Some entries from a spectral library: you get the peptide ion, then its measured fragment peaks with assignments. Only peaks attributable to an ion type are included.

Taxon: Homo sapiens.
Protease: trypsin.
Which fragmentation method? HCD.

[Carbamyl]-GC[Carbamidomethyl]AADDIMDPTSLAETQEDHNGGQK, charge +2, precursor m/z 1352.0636
1. 261.064; 216 = b2
2. 332.102; 520 = b3
3. 344.146; 94 = DDI internal
4. 373.136; 163 = QED internal
5. 389.215; 71 = y4
6. 403.139; 465 = b4
7. 486.224; 58 = y5-17
8. 503.259; 157 = y5
9. 518.166; 102 = b5
10. 633.194; 444 = b6
11. 640.316; 469 = y6
12. 746.283; 64 = b7
13. 755.346; 175 = y7
14. 847.890; 130 = y16-17^2
15. 856.398; 190 = y16^2
16. 884.388; 89 = y8
17. 1012.449; 129 = y9
18. 1113.497; 262 = y10
19. 1242.542; 146 = y11
20. 1295.574; 63 = y12-18
21. 1313.581; 198 = y12
22. 1426.666; 99 = y13
23. 1513.696; 179 = y14
24. 1693.789; 172 = y16-18
25. 1711.791; 1000 = y16
26. 1826.833; 122 = y17
27. 1939.855; 66 = y18-18
28. 1957.862; 111 = y18
Confidence in the match: 0.99

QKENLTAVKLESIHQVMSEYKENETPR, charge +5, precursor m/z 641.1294
1. 110.071; 71 = Imm-H
2. 120.081; 89 = b2-18^2
3. 136.076; 60 = Imm-Y
4. 239.150; 35 = b2-18
5. 240.133; 50 = b2-17
6. 272.171; 42 = y2
7. 373.219; 52 = y3
8. 437.223; 41 = y7^2
9. 502.261; 33 = y4
10. 518.755; 88 = y8^2
11. 531.300; 37 = b14^3
12. 583.274; 52 = y9^2
13. 616.304; 108 = y5
14. 626.794; 66 = y10^2
15. 637.529; 189 = p-18^5
16. 637.726; 766 = p-17^5
17. 637.925; 1000 = p-17^5 M+1
18. 638.125; 969 = p-17^5 M+2
19. 638.324; 645 = p-17^5 M+3
20. 692.313; 138 = y11^2
21. 730.686; 78 = y18^3
22. 731.021; 114 = y18^3 M+1
23. 741.846; 138 = y12^2
24. 745.344; 156 = y6
25. 773.385; 60 = y19^3
26. 773.719; 96 = y19^3 M+1
27. 787.932; 55 = b14-17^2
28. 797.362; 50 = y13-17^2
29. 805.876; 60 = y13^2
30. 806.383; 75 = y13^2 M+1
31. 866.478; 32 = b8-18
32. 867.460; 39 = b8-17
33. 873.442; 44 = y7
Confidence in the match: 0.99

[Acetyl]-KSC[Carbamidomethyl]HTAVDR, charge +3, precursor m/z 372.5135
1. 110.071; 346 = Imm-H
2. 143.118; 42 = a1
3. 145.097; 61 = TA-28 internal
4. 171.112; 60 = b1
5. 173.092; 74 = TA internal
6. 175.119; 464 = y1
7. 248.069; 40 = SC[Carbamidomethyl] internal
8. 269.608; 196 = b4-17^2
9. 273.119; 79 = y2-17
10. 278.122; 159 = b4^2
11. 281.151; 56 = y5^2
12. 290.147; 109 = y2
13. 319.639; 69 = b5-18^2
14. 320.131; 160 = b5-17^2
15. 328.643; 55 = b5^2
16. 340.677; 263 = y6-18^2
17. 349.682; 228 = y6^2
18. 366.509; 470 = p-18^3
19. 366.839; 475 = p-17^3
20. 385.128; 77 = SC[Carbamidomethyl]H internal
21. 389.214; 542 = y3
22. 418.172; 45 = b3
23. 420.693; 150 = y7-18^2
24. 429.697; 67 = y7^2
25. 460.252; 1000 = y4
26. 462.700; 41 = b8-17^2
27. 464.208; 405 = y8-18^2
28. 473.213; 356 = y8^2
29. 538.206; 84 = b4-17
30. 543.288; 113 = y5-18
31. 555.233; 120 = b4
32. 561.298; 679 = y5
33. 680.341; 117 = y6-18
34. 698.356; 134 = y6
Confidence in the match: 0.98

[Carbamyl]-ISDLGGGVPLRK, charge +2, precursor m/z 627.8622
1. 129.102; 691 = a1
2. 130.086; 30 = y1-17
3. 147.113; 54 = y1
4. 157.097; 432 = b1
5. 201.123; 97 = DL-28 internal
6. 203.067; 33 = SD internal
7. 226.119; 64 = b2-18
8. 229.118; 47 = DL internal
9. 244.129; 72 = b2
10. 298.140; 86 = SDL-18 internal
11. 303.214; 32 = y2
12. 316.150; 127 = SDL internal
13. 341.145; 201 = b3-18
14. 359.156; 214 = b3
15. 367.245; 22 = PLR internal
16. 373.171; 29 = SDLG internal
17. 392.247; 42 = y8^2
18. 448.786; 43 = y9^2
19. 472.241; 38 = b4
20. 496.324; 111 = y4-17
21. 506.300; 30 = y10^2
22. 513.351; 400 = y4
23. 529.263; 29 = b5
24. 549.818; 36 = y11^2
25. 586.285; 23 = b6
26. 612.419; 45 = y5
27. 669.441; 92 = y6
28. 726.462; 263 = y7
29. 766.457; 50 = y8-17
30. 783.484; 1000 = y8
31. 896.568; 229 = y9
32. 1011.596; 129 = y10
33. 1080.614; 24 = y11-18
34. 1098.627; 311 = y11
Confidence in the match: 0.99